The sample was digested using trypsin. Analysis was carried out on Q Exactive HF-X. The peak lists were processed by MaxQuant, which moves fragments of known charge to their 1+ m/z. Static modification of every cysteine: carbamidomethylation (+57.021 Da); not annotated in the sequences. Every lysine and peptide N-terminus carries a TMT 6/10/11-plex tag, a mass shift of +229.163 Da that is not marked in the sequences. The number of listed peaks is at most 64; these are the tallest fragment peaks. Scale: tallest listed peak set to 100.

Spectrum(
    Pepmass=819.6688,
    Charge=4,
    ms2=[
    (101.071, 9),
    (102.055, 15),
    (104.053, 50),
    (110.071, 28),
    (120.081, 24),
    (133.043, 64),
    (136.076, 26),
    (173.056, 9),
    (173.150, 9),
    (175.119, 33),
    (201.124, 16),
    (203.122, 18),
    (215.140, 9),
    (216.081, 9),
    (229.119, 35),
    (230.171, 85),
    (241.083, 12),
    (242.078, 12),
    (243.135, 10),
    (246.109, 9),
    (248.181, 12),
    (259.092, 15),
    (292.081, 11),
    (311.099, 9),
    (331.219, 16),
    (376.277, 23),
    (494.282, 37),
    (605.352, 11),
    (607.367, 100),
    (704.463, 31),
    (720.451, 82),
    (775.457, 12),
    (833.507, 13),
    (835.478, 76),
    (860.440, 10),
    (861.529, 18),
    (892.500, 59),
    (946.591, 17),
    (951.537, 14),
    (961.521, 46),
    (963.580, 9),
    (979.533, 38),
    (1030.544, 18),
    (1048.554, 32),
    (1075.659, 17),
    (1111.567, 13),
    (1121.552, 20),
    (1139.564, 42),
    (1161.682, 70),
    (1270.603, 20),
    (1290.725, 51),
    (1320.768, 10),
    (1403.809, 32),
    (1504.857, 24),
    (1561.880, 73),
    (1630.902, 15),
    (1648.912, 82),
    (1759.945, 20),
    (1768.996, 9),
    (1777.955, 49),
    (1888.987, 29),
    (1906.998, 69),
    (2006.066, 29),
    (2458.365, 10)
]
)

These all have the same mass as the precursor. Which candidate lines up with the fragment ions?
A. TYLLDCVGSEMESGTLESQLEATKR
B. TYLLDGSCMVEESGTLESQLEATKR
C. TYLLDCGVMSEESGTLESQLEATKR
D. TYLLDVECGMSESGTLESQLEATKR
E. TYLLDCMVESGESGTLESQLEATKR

B = TYLLDGSCMVEESGTLESQLEATKR.

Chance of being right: 0.99
Annotation: 101.071 [imm(Q)], 102.055 [imm(E)], 104.053 [imm(M)], 133.043 [imm(C(cam))], 136.076 [imm(Y)], 173.056 [DG internal], 175.119 [y(1)], 201.124 [LD-CO internal], 215.140 [TL internal], 229.119 [LD internal], 230.171 [whole tag], 241.083 [EE-H2O internal], 243.135 [LE internal], 246.109 [SGT internal], 259.092 [EE internal], 292.081 [CM internal], 331.219 [b(1)], 494.282 [b(2)], 607.367 [b(3)], 704.463 [y(4)], 720.451 [b(4)], 833.507 [y(5)], 835.478 [b(5)], 892.500 [b(6)], 946.591 [y(6)], 951.537 [a(7)], 961.521 [b(7)-H2O], 979.533 [b(7)], 1111.567 [a(8)], 1121.552 [b(8)-H2O], 1139.564 [b(8)], 1161.682 [y(8)], 1270.603 [b(9)], 1290.725 [y(9)], 1403.809 [y(10)], 1504.857 [y(11)], 1561.880 [y(12)], 1630.902 [y(13)-H2O], 1648.912 [y(13)], 1759.945 [y(14)-H2O], 1777.955 [y(14)], 1888.987 [y(15)-H2O], 1906.998 [y(15)], 2006.066 [y(16)]